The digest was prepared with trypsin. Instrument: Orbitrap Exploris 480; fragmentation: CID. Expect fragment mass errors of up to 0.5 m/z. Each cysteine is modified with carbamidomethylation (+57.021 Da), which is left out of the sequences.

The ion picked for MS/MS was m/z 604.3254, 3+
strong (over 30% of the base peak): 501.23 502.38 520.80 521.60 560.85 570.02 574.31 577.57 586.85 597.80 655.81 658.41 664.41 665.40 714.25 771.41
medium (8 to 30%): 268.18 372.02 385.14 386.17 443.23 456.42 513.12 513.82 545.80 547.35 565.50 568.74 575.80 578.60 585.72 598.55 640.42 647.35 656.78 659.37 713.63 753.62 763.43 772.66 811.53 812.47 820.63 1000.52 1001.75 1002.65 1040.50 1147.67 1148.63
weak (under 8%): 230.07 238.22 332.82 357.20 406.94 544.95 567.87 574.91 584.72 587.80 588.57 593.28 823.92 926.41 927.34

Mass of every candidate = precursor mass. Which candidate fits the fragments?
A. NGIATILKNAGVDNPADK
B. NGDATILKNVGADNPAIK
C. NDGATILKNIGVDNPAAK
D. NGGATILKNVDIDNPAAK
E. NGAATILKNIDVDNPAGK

Which one? C, NDGATILKNIGVDNPAAK.

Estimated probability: 98%
Fragment matches:
y7: 714.25
y8: 771.41
y9^2: 443.23
y15^2: 763.43
b2: 230.07
b9: 927.34
b10: 1040.50
b10^2: 520.80
b14^2: 713.63
b13-H2O^2: 647.35
b17-H2O^2: 823.92